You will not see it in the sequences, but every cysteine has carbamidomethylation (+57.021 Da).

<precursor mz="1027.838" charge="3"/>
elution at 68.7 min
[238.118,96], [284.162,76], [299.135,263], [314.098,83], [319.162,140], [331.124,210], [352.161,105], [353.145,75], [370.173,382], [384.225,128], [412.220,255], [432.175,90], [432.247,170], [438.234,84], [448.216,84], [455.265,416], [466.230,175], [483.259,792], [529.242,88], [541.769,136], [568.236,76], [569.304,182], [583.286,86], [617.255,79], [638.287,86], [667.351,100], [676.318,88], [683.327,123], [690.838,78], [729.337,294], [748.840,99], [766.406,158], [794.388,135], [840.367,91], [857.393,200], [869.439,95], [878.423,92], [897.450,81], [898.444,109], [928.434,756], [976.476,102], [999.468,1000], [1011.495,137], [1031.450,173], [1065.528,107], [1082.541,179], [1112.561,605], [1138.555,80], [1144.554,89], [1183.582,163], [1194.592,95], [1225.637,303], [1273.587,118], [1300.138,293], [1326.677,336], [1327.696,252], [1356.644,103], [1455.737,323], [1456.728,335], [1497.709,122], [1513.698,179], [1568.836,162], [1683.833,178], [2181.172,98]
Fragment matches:
- 238.118: b_3-H2O+
- 284.162: PSV internal
- 299.135: PSN internal
- 319.162: y_3+
- 331.124: SQD internal
- 352.161: b_4-H2O+
- 353.145: b_4-NH3+
- 370.173: b_4+
- 384.225: LAAQ internal
- 412.220: PSNL internal
- 432.175: TSQD internal
- 432.247: y_4+
- 455.265: a_5+
- 466.230: b_5-NH3+
- 483.259: b_5+
- 529.242: PSVMN internal
- 569.304: y_5+
- 667.351: b_7+
- 729.337: y_6+
- 766.406: b_8+
- 840.367: y_7-NH3+
- 857.393: y_7+
- 897.450: b_9+
- 928.434: y_8+
- 999.468: y_9+
- 1011.495: b_10+
- 1082.541: b_11+
- 1112.561: y_10+
- 1183.582: b_12+
- 1225.637: y_11+
- 1300.138: y_24++
- 1326.677: y_12+
- 1455.737: y_13+
- 1456.728: y_13+ M+1
- 1513.698: b_15+
- 1568.836: y_14+
- 1683.833: y_15+
Match: APSNLPSVMNATSQDIETLLAAQCHLGS[+27.9949]K
Chance of being right: 85%
Modifications: formylation on S28 | Chemical formula: C129H213N37O46S2 | Theoretical neutral mass: 3080.4907 Da | Matched intensity: 77% | Bond coverage: 21 of 28 | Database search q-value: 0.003 | From protein: Small ribosomal subunit protein uS2 (RPS0, A0A2H3HG08) | Measured neutral mass: 3080.492 Da

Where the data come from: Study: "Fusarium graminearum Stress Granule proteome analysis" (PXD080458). The sample under study is from Fusarium graminearum. The sample: extract: stress granule-enriched fraction. The peptides result from digestion with trypsin. The spectra were recorded on Q Exactive.